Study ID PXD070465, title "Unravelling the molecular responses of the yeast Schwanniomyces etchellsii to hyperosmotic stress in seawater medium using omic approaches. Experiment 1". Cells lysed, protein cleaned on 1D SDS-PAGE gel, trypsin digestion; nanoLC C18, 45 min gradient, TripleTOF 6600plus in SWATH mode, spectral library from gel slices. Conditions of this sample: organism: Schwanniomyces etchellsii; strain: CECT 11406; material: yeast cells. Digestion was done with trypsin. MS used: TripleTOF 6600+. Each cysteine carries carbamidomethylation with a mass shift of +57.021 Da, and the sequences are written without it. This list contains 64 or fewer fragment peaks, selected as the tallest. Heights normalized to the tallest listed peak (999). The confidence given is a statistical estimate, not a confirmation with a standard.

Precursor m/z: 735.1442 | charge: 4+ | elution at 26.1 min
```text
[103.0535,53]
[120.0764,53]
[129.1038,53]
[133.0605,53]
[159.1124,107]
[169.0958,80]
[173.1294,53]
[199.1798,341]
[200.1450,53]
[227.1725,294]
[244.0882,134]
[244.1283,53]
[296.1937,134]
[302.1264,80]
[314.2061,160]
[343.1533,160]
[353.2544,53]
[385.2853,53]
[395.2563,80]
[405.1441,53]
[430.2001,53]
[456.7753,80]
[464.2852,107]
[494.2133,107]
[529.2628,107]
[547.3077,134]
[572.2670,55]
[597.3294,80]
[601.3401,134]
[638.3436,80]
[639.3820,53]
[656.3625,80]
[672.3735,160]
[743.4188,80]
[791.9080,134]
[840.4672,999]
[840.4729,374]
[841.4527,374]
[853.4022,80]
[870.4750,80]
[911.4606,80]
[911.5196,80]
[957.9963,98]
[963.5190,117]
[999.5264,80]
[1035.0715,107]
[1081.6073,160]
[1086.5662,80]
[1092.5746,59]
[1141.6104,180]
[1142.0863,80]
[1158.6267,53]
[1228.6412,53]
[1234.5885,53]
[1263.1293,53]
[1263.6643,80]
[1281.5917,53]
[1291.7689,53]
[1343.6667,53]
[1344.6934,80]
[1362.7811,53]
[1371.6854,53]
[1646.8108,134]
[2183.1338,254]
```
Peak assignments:
169.0958 int(AP)
199.1798 a_2
227.1725 b_2
296.1937 b_3-H2O
314.2061 b_3
464.2852 y_4
601.3401 y_5
638.3436 b_6-H2O
656.3625 b_6
672.3735 y_6
743.4188 y_7
840.4729 y_8
911.5196 y_9
963.5190 y_20(2+)
1081.6073 y_11
1141.6104 y_24(2+)
1228.6412 b_26-H2O(2+)
1263.1293 y_26(2+)
1291.7689 y_13
1362.7811 y_14
1646.8108 b_17
2183.1338 y_23
Peptide candidates: {"LLSVDQVDAAQSGHPGAPLGLAPAAHAVFK": "99%"}
Formula: C132H209N37O39; Mass error: -1.1 ppm; Explained intensity: 42%; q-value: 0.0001; Measured neutral mass: 2936.548 Da